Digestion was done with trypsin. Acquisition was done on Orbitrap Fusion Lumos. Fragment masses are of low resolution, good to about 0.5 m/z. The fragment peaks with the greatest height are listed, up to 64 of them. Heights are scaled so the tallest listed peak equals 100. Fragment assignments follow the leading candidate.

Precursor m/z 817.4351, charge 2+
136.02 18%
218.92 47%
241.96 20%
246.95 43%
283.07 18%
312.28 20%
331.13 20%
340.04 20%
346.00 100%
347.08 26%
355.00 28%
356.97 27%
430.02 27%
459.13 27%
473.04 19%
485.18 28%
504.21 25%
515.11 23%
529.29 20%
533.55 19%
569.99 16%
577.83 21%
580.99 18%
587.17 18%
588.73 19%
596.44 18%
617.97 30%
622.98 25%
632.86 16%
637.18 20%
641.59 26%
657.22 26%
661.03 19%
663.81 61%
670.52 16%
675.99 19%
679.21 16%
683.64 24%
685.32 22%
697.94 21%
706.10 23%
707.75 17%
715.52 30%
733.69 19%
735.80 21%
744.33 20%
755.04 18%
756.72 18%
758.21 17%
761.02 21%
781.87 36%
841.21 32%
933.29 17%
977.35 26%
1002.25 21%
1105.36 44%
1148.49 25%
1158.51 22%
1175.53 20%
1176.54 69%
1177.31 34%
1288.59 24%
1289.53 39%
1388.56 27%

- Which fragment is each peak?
  430.02 is y4+, 529.29 is y5+ +V, 657.22 is y6+ +Q, 1175.53 is y12+, 1288.59 is y13+ +I, 246.95 is b2+ +M(+15.99)V, 346.00 is b3+ +V, 459.13 is b4+ +I, 587.17 is b6+ +AG, 977.35 is b10+, 1105.36 is b11+ +Q, 1388.56 is b14+ +VSP, 218.92 is a2+

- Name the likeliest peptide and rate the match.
    M(+15.99)VVIAGDAFGQVSPVK: 0.99

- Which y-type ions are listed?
  y4, y5, y6, y12 and y13.